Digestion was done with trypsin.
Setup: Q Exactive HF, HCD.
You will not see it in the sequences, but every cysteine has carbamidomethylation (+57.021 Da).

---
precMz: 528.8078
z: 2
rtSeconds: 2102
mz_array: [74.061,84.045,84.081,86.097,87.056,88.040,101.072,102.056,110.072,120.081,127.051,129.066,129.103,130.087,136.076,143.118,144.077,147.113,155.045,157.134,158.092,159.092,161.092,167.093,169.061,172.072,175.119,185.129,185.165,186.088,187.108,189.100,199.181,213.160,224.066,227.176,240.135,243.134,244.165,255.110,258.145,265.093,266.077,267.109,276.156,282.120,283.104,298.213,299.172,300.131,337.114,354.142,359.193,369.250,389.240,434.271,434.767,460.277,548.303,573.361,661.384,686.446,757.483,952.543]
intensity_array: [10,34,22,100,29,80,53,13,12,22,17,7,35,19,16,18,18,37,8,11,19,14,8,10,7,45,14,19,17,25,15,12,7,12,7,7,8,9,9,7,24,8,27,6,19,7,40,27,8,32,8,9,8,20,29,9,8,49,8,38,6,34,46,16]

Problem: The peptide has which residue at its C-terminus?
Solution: K = lysine.

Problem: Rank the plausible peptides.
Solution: NGQALLALEK [99%]

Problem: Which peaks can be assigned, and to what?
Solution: 86.097 = imm L/I, 101.072 = imm Q, 460.277 = y4, 757.483 = y7, 172.072 = b2, 283.104 = b3-NH3, 573.361 = y5, 147.113 = y1, 129.103 = y1-H2O, 686.446 = y6, 84.045 = imm E-H2O, 300.131 = b3, 87.056 = a1, 389.240 = y3, 298.213 = ALL internal, 186.088 = GQ internal, 258.145 = y2-H2O, 84.081 = imm K-NH3, 369.250 = ALLA internal, 185.129 = AL internal, 276.156 = y2, 130.087 = y1-NH3, 158.092 = GQ-CO internal, 144.077 = a2, 102.056 = imm E, 157.134 = AL-CO internal, 354.142 = b4-NH3, 434.271 = y8-H2O^2, 243.134 = LE internal, 155.045 = b2-NH3, 282.120 = b3-H2O, 227.176 = LL internal, 199.181 = LL-CO internal

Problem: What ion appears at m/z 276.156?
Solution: The peak at m/z 276.156 is the ion y2, which here means the last 2 residues (EK), charge 1+.

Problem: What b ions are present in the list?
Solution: b2 and b3.

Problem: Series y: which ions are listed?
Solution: y1, y2, y3, y4, y5, y6 and y7.

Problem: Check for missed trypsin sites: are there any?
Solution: None.